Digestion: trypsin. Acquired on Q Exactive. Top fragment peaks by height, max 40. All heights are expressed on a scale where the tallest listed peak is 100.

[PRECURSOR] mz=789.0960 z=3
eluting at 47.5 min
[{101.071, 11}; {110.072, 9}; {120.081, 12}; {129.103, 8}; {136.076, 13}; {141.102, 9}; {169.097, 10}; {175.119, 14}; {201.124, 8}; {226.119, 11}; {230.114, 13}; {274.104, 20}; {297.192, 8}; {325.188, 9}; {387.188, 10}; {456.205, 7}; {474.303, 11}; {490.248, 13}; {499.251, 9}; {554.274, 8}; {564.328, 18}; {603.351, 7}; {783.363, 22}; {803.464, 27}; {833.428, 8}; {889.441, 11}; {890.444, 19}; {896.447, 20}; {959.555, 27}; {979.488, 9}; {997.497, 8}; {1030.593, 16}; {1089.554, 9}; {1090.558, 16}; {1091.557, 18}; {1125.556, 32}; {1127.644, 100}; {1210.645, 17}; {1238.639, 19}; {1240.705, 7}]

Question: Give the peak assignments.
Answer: 175.119 [y1 +R], 474.303 [y4 +SIV], 603.351 [y5 +E], 803.464 [y7 +SL], 959.555 [y9 +GV], 1030.593 [y10 +A], 1127.644 [y11 +P], 564.328 [y11^2], 783.363 [b7], 896.447 [b8 +L], 997.497 [b9 +T], 499.251 [b9^2], 1125.556 [b10 +Q], 1238.639 [b11 +L], 979.488 [b9-H2O], 490.248 [b9-H2O^2], 554.274 [b10-H2O^2], 129.103 [a2], 1210.645 [a11], 141.102 [PA-CO internal], 169.097 [PA internal], 201.124 [SL internal], 226.119 [PAG internal], 230.114 [TQ internal], 325.188 [PAGV internal], 101.071 [imm. Q]

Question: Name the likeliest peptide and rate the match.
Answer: GVRPDEELTQLPAGVSLESIVR [near certain, 99%]

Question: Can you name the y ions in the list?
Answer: y1, y4, y5, y7, y9, y10 and y11.

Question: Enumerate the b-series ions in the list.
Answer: b7, b8, b9, b10 and b11.

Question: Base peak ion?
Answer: The signal at m/z 1127.644 is annotated y11: the last 11 residues (PAGVSLESIVR), charge 1+.

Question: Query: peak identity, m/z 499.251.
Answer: The peak at m/z 499.251 is b9^2: the first 9 residues (GVRPDEELT), charge 2+.